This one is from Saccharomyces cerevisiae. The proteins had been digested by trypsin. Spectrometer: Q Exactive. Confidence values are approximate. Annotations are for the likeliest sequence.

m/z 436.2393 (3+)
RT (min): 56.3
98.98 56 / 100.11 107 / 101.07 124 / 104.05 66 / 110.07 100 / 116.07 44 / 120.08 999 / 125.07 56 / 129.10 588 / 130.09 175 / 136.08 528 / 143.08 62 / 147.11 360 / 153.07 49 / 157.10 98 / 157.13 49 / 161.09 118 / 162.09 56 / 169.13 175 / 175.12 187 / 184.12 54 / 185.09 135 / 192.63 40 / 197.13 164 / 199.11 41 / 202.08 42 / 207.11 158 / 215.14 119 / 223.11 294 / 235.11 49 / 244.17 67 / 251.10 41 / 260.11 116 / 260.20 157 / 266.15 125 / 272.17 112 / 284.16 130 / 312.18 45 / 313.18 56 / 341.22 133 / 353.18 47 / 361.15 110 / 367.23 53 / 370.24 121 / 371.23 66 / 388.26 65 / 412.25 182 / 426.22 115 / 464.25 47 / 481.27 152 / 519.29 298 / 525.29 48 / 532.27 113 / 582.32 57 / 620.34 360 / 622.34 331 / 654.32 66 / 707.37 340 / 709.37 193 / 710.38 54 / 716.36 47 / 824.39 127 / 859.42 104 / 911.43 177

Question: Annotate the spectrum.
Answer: 147.11 is y1 +K, 260.20 is y2 +I, 388.26 is y3 +Q, 519.29 is y4 +M, 620.34 is y5 +T, 707.37 is y6 +S, 313.18 is b3 +KSP, 157.10 is b3^2, 412.25 is b4 +V, 129.10 is y1-H2O, 130.09 is y1-NH3, 370.24 is y3-H2O, 371.23 is y3-NH3, 199.11 is b2-NH3, 481.27 is b5-H2O, 582.32 is b6-H2O, 266.15 is internal SPV-H2O, 284.16 is internal SPV, 361.15 is internal TMQ, 101.07 is imm Q, 104.05 is imm M

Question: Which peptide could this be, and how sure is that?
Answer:
  KSPVSTSTMQIK [confident, 99%]